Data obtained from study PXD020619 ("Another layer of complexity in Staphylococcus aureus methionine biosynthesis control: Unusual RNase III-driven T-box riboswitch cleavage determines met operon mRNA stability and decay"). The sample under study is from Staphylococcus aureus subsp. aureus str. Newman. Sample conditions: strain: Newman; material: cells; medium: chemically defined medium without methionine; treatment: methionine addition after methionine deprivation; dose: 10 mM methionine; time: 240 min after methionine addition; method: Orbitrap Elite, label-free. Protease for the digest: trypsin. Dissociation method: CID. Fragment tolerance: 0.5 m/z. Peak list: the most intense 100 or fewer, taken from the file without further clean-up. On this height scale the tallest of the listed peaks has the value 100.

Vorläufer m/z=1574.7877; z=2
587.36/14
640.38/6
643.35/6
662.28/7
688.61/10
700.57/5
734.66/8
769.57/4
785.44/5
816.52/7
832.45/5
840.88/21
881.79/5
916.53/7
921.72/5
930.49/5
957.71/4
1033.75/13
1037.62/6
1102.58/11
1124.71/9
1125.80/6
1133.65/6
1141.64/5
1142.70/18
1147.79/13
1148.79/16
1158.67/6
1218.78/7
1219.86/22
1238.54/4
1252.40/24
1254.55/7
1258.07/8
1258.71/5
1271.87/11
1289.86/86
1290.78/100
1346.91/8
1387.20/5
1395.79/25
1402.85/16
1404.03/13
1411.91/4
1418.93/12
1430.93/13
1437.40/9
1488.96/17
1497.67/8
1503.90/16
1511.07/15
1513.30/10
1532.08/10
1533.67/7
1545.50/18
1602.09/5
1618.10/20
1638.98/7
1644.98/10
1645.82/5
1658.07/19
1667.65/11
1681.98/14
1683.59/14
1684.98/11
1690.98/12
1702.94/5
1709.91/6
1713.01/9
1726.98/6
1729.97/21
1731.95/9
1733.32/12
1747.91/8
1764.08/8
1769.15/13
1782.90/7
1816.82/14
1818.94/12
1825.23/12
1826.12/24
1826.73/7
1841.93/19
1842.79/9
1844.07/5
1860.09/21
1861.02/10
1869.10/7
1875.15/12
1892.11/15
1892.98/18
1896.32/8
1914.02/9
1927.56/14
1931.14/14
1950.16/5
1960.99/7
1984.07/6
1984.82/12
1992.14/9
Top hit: [Carbamidomethyl]-GYAVGGGNVLNVVC[Carbamidomethyl]DLTIAADNAIFGQTGPK [very low]
Precursor neutral mass: 3147.561 Da
Interpreted peaks: 587.36 y6; 734.66 y7; 832.45 b9; 1141.64 b12-17; 1147.79 y11; 1158.67 b12; 1218.78 y12; 1271.87 y13-18; 1289.86 y13; 1402.85 y14; 1404.03 y14 13C; 1503.90 y15; 1729.97 b17-17; 1731.95 y17; 1860.09 b18; 1861.02 b18 13C; 1892.11 y18; 1892.98 y18 13C; 1914.02 b19-17; 1931.14 b19; 1984.07 b20-18